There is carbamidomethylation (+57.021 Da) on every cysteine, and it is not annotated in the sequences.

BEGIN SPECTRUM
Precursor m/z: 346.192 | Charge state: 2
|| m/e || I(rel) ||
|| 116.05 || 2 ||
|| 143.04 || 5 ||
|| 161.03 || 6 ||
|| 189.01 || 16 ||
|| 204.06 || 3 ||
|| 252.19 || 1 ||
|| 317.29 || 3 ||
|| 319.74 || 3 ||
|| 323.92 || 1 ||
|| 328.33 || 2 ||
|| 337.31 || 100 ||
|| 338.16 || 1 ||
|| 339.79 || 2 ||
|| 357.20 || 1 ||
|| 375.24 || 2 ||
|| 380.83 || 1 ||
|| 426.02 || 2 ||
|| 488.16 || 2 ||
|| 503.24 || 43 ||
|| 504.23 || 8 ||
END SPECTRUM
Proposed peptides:
- MGSVIGK, probability 0.80
Measured neutral mass: 690.369 Da
Fragment matches: 161.03 (a2+); 189.01 (b2+); 204.06 (y2+); 317.29 (y3+); 337.31 (precursor-H2O++); 488.16 (b5+); 503.24 (y5+); 504.23 (y5+ iso1)

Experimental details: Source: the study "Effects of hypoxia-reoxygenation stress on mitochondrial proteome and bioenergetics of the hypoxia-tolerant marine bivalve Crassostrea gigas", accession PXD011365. Organism(s): Magallana gigas. Experimental condition: material: gill mitochondria; extract: phosphoprotein-enriched mitochondrial proteins. The sample was digested using trypsin. The fragment scans are low resolution (about ±0.5 m/z).